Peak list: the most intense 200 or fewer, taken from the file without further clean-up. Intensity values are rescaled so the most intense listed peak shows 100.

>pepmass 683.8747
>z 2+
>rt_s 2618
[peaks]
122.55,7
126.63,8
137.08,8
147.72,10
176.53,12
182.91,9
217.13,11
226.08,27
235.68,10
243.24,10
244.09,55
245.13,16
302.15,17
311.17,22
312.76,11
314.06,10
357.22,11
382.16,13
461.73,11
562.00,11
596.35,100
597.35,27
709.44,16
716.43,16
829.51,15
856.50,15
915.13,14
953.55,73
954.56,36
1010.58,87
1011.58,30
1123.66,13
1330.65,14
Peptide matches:
1. ENIGPFIPNPIR: 0.99
Modifications: none
Chemical formula: C63H99N17O17
Theoretical neutral mass: 1365.7405 Da
Mass error: -4.1 ppm
Matched intensity: 70%
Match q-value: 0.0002
Neutral mass: 1365.735 Da
Residues the ladder does not order: E1-N2, P8-R12
Labelled peaks: 217.13 is int(PF-CO); 226.08 is b2-H2O+; 244.09 is b2+; 245.13 is int(PF); 302.15 is int(GPF); 596.35 is y5+; 597.35 is y5+ iso1; 709.44 is y6+; 856.50 is y7+; 953.55 is y8+; 954.56 is y8+ iso1; 1010.58 is y9+; 1011.58 is y9+ iso1; 1123.66 is y10+

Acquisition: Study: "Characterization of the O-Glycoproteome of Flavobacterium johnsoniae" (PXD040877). The sample analysed here came from Flavobacterium johnsoniae UW101. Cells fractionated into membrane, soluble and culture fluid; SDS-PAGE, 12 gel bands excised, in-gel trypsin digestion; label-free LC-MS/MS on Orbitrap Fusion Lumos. Recorded for this sample: strain: UW101; extract: SDS-PAGE gel bands, trypsin digest. The enzyme used for digestion was trypsin. The data come from Orbitrap Fusion Lumos.